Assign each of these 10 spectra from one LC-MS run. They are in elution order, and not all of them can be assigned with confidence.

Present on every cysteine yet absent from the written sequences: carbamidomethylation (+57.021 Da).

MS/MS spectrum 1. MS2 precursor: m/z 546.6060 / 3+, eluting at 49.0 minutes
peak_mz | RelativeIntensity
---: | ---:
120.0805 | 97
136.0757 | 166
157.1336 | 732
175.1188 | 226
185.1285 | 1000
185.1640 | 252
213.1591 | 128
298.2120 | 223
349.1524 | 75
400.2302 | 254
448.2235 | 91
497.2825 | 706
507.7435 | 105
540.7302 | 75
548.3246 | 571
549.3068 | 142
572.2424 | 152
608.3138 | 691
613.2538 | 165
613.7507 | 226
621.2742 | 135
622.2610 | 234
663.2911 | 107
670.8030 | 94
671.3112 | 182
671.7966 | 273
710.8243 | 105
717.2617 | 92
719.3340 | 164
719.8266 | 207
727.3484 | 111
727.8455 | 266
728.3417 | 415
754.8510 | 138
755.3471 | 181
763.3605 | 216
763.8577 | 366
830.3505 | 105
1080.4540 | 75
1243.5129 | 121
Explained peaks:
ion	m/z
y(1) +R	175.1188
y(4) +PGA	400.2302
y(5) +P	497.2825
y(11)^2	621.2742
y(12)^2 +V	670.8030
y(13)^2 +L	727.3484
b(2) +IA	185.1285
b(3) +L	298.2120
a(2)	157.1336
internal-YGQ	349.1524
imm Y	136.0757
Candidate sequences: {"IALVYGQMNEPPGAR plus a sodium ion in place of a proton (+21.982 Da), site not determined": 0.40}
Neutral mass: 1636.796 Da

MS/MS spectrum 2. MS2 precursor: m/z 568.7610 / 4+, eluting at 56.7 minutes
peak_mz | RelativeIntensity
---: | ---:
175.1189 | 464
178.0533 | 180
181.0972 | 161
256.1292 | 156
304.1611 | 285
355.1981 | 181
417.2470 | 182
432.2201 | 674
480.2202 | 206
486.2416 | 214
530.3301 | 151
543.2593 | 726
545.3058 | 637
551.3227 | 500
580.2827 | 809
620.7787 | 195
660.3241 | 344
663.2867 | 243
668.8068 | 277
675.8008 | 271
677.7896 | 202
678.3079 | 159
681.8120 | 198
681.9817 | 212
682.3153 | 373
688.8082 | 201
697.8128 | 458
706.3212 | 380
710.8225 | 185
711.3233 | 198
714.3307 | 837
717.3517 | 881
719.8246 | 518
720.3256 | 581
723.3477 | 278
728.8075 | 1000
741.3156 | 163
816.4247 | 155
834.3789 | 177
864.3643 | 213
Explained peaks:
ion	m/z
y(1) +R	175.1189
y(2) +E	304.1611
y(3) +Q	432.2201
y(4) +L	545.3058
y(5) +D	660.3241
y(6) +G	717.3517
y(7) +V	816.4247
y(11)^2	620.7787
y(13)^2 +PT	719.8246
b(5)	486.2416
b(6) +G	543.2593
b(7) +Y	706.3212
b(8) +Q	834.3789
y(13)-H2O^2	710.8225
y(13)-NH3^2	711.3233
internal-PSA	256.1292
internal-PSAV	355.1981
y(13)^2 iso1	720.3256
Candidate sequences: {"MPSAVGYQPTLGTDVGDLQER + a calcium ion in place of two protons (+37.947 Da) (site open)": 0.90}
Protein: ATP synthase subunit beta (atpD, P26527)
Neutral mass: 2271.015 Da

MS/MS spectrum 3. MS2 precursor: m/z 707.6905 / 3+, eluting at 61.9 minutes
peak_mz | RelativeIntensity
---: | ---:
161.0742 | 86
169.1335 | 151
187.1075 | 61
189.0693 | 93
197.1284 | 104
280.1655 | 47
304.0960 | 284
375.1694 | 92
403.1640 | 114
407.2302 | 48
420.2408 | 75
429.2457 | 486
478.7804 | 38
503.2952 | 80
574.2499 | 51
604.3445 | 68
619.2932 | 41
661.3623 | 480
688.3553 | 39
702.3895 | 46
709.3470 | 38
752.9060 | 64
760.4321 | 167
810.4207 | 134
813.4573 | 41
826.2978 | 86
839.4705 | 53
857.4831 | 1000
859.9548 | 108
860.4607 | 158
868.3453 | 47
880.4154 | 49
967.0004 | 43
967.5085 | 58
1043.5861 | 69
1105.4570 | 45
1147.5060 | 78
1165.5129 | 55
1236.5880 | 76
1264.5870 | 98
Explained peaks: no ion series assigned
Candidate sequences: not identified
Neutral mass: 2120.050 Da

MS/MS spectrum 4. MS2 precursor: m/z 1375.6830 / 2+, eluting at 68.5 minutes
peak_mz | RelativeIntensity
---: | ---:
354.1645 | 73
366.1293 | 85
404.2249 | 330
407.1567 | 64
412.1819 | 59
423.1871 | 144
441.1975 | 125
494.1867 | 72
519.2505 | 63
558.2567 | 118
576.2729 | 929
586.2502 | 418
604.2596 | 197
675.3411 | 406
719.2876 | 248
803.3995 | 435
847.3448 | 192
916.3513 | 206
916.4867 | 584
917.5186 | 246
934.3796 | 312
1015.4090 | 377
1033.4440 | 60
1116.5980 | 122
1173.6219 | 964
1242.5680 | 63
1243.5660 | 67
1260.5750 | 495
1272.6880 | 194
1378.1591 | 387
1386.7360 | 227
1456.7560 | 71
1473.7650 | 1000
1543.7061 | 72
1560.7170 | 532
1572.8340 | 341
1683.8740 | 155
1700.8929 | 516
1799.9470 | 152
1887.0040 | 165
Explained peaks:
ion	m/z
y(4)	404.2249
y(5) +D	519.2505
y(6) +G	576.2729
y(7) +V	675.3411
y(8) +Q	803.3995
y(9) +L	916.4867
y(11) +TV	1116.5980
y(12) +G	1173.6219
y(13) +V	1272.6880
y(14) +N	1386.7360
y(15) +S	1473.7650
y(16) +V	1572.8340
y(17) +Q	1700.8929
y(18) +V	1799.9470
y(19) +S	1887.0040
y(6)-H2O	558.2567
y(17)-NH3	1683.8740
b(3)-NH3	354.1645
b(4)-NH3	441.1975
b(5)-NH3	604.2596
b(6)-NH3	719.2876
b(7)-NH3	847.3448
b(8)-NH3	934.3796
b(9)-NH3	1033.4440
b(11)-NH3	1260.5750
b(14)-NH3	1560.7170
internal-SYD	366.1293
internal-YDQ	407.1567
internal-SYDQ	494.1867
Candidate sequences: {"QIESYDQSVQVSNVGTVLQVGDGTAR": 0.99}
Mass error: -0.2 ppm
Share of listed intensity explained: 81%
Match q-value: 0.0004
Protein: ATP synthase subunit alpha (atpA, P27179)
Neutral mass: 2749.351 Da
Order not shown by the fragments: Q1-Q7, T16-V17, G23-R26

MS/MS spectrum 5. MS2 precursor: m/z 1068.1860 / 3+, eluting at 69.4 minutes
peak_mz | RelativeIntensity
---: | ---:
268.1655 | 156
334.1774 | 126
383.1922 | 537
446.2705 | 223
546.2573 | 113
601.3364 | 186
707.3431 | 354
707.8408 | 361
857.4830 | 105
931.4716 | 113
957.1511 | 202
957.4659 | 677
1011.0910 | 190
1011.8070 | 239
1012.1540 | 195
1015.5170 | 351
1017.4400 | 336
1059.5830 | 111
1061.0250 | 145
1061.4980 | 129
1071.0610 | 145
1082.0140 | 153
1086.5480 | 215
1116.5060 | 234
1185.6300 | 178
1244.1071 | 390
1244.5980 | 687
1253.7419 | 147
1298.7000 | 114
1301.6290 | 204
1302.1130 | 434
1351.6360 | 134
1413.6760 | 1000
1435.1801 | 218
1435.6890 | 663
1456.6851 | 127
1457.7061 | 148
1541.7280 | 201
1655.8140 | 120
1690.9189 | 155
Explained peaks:
ion	m/z
y(9)	1017.4400
y(10) +V	1116.5060
y(13) +PSI	1413.6760
y(13)^2	707.3431
y(14) +Q	1541.7280
y(23)^2	1244.1071
y(24)^2 +D	1301.6290
y(27)^2 +PAV	1435.1801
b(3) +GIY	334.1774
b(6) +PAV	601.3364
internal-PAV	268.1655
internal-PAVD	383.1922
y(13)^2 iso1	707.8408
y(23)^2 iso1	1244.5980
y(27)^2 iso1	1435.6890
Candidate sequences: {"GIYPAVDPLDSTSTMLQPSIVGSEHYD[Dehydrated]TAR": 0.20, "GIYPAVDPLDSTSTMLQPSIVGSEHYDT[Dehydrated]AR": 0.05, "GIYPAVDPLDSTSTMLQPSIVGS[Dehydrated]EHYDTAR": 0.05}
Neutral mass: 3201.536 Da

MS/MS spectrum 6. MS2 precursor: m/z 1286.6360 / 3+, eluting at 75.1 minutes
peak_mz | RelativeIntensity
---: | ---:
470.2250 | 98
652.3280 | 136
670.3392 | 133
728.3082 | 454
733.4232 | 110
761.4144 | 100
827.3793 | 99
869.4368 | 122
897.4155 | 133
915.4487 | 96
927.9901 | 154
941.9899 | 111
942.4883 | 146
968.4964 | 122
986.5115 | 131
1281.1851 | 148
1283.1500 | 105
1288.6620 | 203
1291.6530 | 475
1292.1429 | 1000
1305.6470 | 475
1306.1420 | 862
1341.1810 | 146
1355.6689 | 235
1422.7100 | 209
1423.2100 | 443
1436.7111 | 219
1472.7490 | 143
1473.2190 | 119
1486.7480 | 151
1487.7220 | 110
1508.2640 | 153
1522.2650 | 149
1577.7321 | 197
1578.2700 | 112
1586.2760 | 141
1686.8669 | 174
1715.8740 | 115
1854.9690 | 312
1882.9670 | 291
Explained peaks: no ion series assigned
Candidate sequences: no confident match
Neutral mass: 3856.886 Da

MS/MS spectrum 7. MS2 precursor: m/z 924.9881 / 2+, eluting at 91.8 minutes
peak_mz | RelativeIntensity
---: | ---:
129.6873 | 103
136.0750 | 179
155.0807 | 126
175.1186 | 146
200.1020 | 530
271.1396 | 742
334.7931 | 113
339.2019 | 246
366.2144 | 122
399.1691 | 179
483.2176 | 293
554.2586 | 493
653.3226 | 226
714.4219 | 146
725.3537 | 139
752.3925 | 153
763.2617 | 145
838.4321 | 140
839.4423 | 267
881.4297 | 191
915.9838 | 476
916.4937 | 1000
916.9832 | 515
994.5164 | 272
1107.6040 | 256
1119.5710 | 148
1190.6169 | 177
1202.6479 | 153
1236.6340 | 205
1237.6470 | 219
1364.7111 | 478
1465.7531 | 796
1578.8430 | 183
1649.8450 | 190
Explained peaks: no ion series assigned
Candidate sequences: unassigned
Neutral mass: 1847.962 Da

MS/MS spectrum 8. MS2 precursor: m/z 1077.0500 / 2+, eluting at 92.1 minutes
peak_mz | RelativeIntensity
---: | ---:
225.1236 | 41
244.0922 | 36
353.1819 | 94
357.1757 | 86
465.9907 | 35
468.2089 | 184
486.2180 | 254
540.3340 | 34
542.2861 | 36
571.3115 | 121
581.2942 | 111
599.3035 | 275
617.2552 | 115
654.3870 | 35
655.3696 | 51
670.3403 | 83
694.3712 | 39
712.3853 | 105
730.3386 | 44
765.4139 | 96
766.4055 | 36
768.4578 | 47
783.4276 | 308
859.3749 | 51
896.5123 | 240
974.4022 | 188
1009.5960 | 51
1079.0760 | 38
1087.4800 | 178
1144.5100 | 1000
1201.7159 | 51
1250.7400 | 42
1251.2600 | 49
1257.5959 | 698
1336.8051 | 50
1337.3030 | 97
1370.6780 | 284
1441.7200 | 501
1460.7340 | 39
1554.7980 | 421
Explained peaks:
ion	m/z
y(5)	617.2552
y(6) +L	730.3386
y(7) +E	859.3749
y(8) +D	974.4022
y(9) +L	1087.4800
y(10) +G	1144.5100
y(11) +L	1257.5959
y(12) +I	1370.6780
y(13) +A	1441.7200
y(14) +I	1554.7980
b(4)	486.2180
b(5) +I	599.3035
b(6) +I	712.3853
b(7) +A	783.4276
b(8) +I	896.5123
b(9) +L	1009.5960
b(2)-H2O	225.1236
b(3)-H2O	353.1819
b(4)-H2O	468.2089
b(5)-H2O	581.2942
b(6)-H2O	694.3712
b(7)-H2O	765.4139
b(7)-NH3	766.4055
a(5)	571.3115
internal-QD	244.0922
internal-LQD	357.1757
Candidate sequences: {"ELQDIIAILGLDELSEED[Dehydrated]R": 0.45, "ELQDIIAILGLDELS[Dehydrated]EEDR": 0.15, "ELQDIIAILGLDELSE[Dehydrated]EDR": 0.10, "ELQDIIAILGLDELSEE[Dehydrated]DR": 0.10}
Protein: ATP synthase subunit beta (atpD, P26527)
Neutral mass: 2152.085 Da

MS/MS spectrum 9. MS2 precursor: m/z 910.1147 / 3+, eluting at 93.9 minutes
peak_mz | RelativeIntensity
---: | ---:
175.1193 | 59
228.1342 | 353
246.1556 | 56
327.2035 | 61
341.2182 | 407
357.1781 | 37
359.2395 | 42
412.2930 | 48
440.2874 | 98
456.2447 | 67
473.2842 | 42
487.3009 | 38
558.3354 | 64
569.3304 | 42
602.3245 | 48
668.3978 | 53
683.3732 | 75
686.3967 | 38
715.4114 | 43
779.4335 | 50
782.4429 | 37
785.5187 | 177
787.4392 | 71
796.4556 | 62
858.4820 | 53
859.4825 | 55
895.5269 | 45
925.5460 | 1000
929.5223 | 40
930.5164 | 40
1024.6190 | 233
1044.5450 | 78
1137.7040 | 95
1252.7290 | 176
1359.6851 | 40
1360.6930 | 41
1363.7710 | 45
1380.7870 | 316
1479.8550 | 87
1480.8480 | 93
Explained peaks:
ion	m/z
y(1) +R	175.1193
y(2) +A	246.1556
y(3) +L	359.2395
y(4) +Q	487.3009
y(5) +A	558.3354
y(6) +Q	686.3967
y(7) +T	787.4392
y(8) +A	858.4820
y(9) +A	929.5223
y(10) +D	1044.5450
y(13) +SDL	1359.6851
y(8) iso1	859.4825
y(13) iso1	1360.6930
Candidate sequences: {"QFAELEAFSQFASDLDAATQAQLAR": 0.90}
Mass error: +3.0 ppm
Share of listed intensity explained: 15%
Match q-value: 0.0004
Protein: ATP synthase subunit alpha (atpA, P27179)
Neutral mass: 2727.322 Da
Order not shown by the fragments: Q1-A12, S13-L15

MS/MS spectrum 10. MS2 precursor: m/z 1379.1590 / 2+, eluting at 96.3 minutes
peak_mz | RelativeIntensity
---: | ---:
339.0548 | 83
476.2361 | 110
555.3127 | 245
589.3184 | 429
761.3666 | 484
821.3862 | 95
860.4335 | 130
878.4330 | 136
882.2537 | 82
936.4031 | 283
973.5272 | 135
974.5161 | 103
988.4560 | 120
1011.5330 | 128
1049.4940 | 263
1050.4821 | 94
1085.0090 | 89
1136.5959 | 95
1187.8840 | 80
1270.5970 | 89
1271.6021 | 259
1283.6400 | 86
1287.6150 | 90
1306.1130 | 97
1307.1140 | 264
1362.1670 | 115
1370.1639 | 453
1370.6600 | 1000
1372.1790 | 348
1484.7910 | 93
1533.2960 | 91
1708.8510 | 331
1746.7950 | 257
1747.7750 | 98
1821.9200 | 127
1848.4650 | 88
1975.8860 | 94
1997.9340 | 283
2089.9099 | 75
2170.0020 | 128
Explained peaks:
ion	m/z
y(4)	476.2361
y(5) +I	589.3184
y(7) +GD	761.3666
y(8) +V	860.4335
y(9) +L	973.5272
y(10) +Y	1136.5959
y(11) +F	1283.6400
y(15)	1708.8510
y(16) +L	1821.9200
y(18) +D[Cation:Ca]D	2089.9099
b(6)	555.3127
b(8) +LD[Cation:Ca]	821.3862
b(9) +D	936.4031
b(10) +L	1049.4940
parent-H2O^2	1370.1639
parent-NH3^2	1370.6600
Candidate sequences: {"AILAGELDDLPEQAFYLVGDIEEAK, carrying a calcium ion in place of two protons (+37.947 Da) at an undetermined site": 0.90}
Protein: ATP synthase subunit beta (atpD, P26527)
Neutral mass: 2756.303 Da

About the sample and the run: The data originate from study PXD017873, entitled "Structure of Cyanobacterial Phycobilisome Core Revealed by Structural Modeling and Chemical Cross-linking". The sample derives from Synechocystis sp. PCC 6803 substr. GT-S. The study aims to model the structure of the cyanobacterial phycobilisome core and its coupling to the photosystems. Isolated phycobilisome core preparations were cross-linked with an isotope-coded cross-linker, and the cross-links were identified by mass spectrometry. The cross-link restraints were combined with homology modeling. Experimental condition: treatment: BS3 chemical cross-linking. Enzyme: trypsin. Instrument used: Q Exactive HF.